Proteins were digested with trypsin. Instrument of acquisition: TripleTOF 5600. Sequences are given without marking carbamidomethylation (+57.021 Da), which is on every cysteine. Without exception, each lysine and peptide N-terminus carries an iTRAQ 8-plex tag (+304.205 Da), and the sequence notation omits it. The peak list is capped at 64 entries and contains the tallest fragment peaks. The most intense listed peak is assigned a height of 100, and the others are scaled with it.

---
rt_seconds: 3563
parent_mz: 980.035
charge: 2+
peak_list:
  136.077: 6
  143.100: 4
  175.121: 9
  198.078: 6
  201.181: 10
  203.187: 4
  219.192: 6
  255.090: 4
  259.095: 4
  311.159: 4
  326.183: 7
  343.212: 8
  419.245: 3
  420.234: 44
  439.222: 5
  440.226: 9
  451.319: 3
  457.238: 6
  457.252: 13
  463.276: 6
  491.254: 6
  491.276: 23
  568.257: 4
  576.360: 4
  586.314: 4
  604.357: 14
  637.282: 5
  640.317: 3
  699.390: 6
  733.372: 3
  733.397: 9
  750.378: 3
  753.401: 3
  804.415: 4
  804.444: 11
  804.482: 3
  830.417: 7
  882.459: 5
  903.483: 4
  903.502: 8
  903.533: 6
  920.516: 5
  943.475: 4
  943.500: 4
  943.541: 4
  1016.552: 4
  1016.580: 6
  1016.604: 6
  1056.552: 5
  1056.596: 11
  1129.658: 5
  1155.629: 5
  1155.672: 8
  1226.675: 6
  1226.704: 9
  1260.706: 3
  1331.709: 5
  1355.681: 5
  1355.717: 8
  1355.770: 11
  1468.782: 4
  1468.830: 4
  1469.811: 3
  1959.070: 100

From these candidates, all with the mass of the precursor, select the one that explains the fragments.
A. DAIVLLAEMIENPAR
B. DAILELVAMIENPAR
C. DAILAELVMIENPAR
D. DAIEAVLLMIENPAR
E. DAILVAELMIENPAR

Option D.

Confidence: 99%
Annotation:
mz,ion
175.121,y1
343.212,y3
457.252,y4
586.314,y5
699.390,y6
830.417,y7
943.500,y8
1056.596,y9
1155.672,y10
1226.704,y11
1355.717,y12
1468.830,y13
420.234,b1
491.276,b2
604.357,b3
733.397,b4
804.444,b5
903.502,b6
1016.604,b7
1129.658,b8
1260.706,b9
326.183,y3-17
440.226,y4-17
1355.770,b10-18
463.276,a2
576.360,a3
1959.070,precursor
1469.811,y13 13C